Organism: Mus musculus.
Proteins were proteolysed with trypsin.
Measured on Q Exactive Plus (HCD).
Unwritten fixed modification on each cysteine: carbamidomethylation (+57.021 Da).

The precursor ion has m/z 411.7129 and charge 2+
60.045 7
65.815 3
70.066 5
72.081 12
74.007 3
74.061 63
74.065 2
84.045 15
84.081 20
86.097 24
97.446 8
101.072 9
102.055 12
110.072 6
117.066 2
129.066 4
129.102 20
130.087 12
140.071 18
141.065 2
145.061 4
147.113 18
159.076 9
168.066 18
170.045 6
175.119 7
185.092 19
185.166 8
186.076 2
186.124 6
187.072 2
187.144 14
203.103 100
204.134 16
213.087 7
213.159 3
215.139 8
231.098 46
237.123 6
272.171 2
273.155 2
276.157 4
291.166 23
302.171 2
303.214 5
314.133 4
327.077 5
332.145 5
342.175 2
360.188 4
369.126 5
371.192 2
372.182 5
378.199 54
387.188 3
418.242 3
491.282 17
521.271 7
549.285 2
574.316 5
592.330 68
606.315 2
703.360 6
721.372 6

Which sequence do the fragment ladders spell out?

In neutral form, the 2+ precursor at m/z 411.7129 has a mass of 821.411 Da.

Here is the y series, read from the C-terminus and starting from water plus a proton (19.018):
y1 147.113: +128.095 = K
y2 204.134: +57.021 = G
y3 291.166: +87.032 = S
y4 378.199: +87.033 = S
y5 491.282: +113.083 = L/I
y6 592.330: +101.048 = T
y7 721.372: +129.042 = E
The gap from the last y ion to the whole peptide (MH+) is 101.05, which corresponds to T

b ladder, starting at 1.007 for a proton, read from the N-terminus:
b2 231.098: +230.091 = possibly E + T, or M + V (order not shown)
b3 332.145: +101.047 = T

Sequence matched: TETLSSGK (theoretical mass 821.413 Da). Caveat: nothing in these steps tells L from I.

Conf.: 0.99
Explained peaks: 60.045 is imm(S) | 74.061 is a1 | 84.045 is imm(E-H2O) | 84.081 is imm(K-NH3) | 86.097 is imm(L/I) | 102.055 is imm(E) | 117.066 is internal-SG-CO | 129.102 is y1-H2O | 130.087 is y1-NH3 | 145.061 is internal-SG | 147.113 is y1 | 186.124 is y2-H2O | 187.144 is internal-TL-CO | 203.103 is a2 | 204.134 is y2 | 213.087 is b2-H2O | 215.139 is internal-TL | 231.098 is b2 | 273.155 is y3-H2O | 291.166 is y3 | 302.171 is internal-TLS | 314.133 is b3-H2O | 332.145 is b3 | 360.188 is y4-H2O | 378.199 is y4 | 491.282 is y5 | 574.316 is y6-H2O | 592.330 is y6 | 703.360 is y7-H2O | 721.372 is y7